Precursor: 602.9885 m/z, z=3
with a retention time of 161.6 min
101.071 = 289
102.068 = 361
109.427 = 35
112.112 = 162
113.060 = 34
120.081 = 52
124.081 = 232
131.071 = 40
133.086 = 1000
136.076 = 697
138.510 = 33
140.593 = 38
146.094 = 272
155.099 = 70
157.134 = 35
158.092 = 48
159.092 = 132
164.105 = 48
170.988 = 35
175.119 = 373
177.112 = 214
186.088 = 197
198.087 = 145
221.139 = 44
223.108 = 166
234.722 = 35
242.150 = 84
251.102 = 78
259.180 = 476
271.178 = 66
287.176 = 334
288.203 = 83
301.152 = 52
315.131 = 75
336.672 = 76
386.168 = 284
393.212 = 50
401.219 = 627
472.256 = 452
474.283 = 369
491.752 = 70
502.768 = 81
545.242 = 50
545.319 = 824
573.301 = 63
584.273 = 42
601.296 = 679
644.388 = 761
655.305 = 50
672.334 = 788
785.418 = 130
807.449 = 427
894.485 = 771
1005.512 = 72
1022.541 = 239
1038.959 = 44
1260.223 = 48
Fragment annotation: 175.119 is y1 +R, 288.203 is y2 +L, 474.283 is y3 +W, 545.319 is y4 +A, 644.388 is y5 +V, 807.449 is y6 +Y, 894.485 is y7 +S, 1022.541 is y8 +Q, 287.176 is b2 +[Delta:H(2)C(2)]-FL, 401.219 is b3 +N, 472.256 is b4 +A, 601.296 is b5 +E, 672.334 is b6 +A, 785.418 is b7 +L, 158.092 is y1-NH3, 271.178 is y2-NH3, 1005.512 is y8-NH3, 502.768 is y8-H2O(2+), 584.273 is b5-NH3, 655.305 is b6-NH3, 146.094 is a1, 259.180 is a2, 573.301 is a5, 186.088 is int. NA, 223.108 is int. SY-CO, 242.150 is int. LQ, 251.102 is int. SY, 315.131 is int. NAE, 386.168 is int. NAEA, 101.071 is immonium Q, 120.081 is immonium F, 136.076 is immonium Y, 159.092 is immonium W
Leading candidate: [Delta:H(2)C(2)]-FLNAEALQSYVAWLR [85%]; else anything else [15%]
PTMs: an acetaldehyde adduct on the N-terminus
Calculated mass: 1805.9465 Da
Share of listed intensity explained: 77%
Bonds covered: 13 of 14
Species: Mus musculus
Neutral mass: 1805.944 Da

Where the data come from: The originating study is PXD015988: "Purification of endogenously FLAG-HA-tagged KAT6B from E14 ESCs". The biological source of the sample is Mus musculus. Endogenous KAT6B was tagged at its N-terminus with FLAG-HA by CRISPR editing in mouse E14 embryonic stem cells, and KAT6B with its associated proteins was purified from nuclear extract by anti-FLAG affinity purification to identify interaction partners. Three replicate purifications were analysed. Conditions of this sample: strain: E14 embryonic stem cells; material: nuclear extract; genotype: endogenous N-terminal FLAG-HA-tagged Kat6b; treatment: FLAG affinity purification, bait KAT6B; extract: anti-FLAG pull-down eluate, in-gel trypsin digest. Cleavage enzyme: trypsin. Instrument = Orbitrap Fusion Lumos; fragmentation = HCD.